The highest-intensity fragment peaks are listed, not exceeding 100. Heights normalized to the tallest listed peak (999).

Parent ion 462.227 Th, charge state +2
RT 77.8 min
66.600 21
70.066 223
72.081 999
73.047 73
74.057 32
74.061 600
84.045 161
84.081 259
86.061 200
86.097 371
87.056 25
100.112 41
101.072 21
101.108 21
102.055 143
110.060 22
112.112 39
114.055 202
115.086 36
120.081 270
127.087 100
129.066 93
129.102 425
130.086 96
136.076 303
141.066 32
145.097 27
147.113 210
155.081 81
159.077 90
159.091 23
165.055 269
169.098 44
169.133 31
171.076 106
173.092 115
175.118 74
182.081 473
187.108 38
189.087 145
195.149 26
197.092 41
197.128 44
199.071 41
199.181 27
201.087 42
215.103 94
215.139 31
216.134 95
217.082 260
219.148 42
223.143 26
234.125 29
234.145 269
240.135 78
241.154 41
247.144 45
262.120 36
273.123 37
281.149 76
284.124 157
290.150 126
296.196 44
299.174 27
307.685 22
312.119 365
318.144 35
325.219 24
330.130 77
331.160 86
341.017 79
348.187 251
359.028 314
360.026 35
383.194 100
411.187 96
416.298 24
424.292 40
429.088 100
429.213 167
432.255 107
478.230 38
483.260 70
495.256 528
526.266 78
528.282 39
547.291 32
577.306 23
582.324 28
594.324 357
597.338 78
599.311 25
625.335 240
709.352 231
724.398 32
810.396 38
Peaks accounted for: 147.113 y_1 +K | 234.145 y_2 +S | 348.187 y_3 +N | 495.256 y_4 +F | 594.324 y_5 +V | 709.352 y_6 +D | 810.396 y_7 +T | 114.055 b_1 +[+42.0106]-A | 215.103 b_2 +T | 330.130 b_3 +D | 129.102 y_1-H2O | 130.086 y_1-NH3 | 216.134 y_2-H2O | 331.160 y_3-NH3 | 478.230 y_4-NH3 | 197.092 b_2-H2O | 312.119 b_3-H2O | 411.187 b_4-H2O | 86.061 a_1 | 187.108 a_2 | 72.081 immonium V | 74.061 immonium T | 84.081 immonium K-NH3 | 87.056 immonium N | 101.108 immonium K | 120.081 immonium F
Proposed peptide: [+42.0106]-ATDVFNSK - 0.99
Intensity explained: 49%; Cleavages seen: 7 of 7; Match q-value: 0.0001; Source protein: Tumor necrosis factor alpha-induced protein 8 (Tnfaip8, Q921Z5); Residues: 12-19; Organism: Mus musculus; Neutral mass: 922.439 Da; Order taken from the database: none

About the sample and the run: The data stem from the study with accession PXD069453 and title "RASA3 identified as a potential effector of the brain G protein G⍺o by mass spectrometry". Material from Mus musculus was analysed. Sample conditions: material: whole brain lysate immunoprecipitate; treatment: anti-Gαo IP, GTPγS; dose: 100 µM nucleotide; extract: gel plug in-gel tryptic digest. For digestion, trypsin was used. The instrument used was Q Exactive Plus.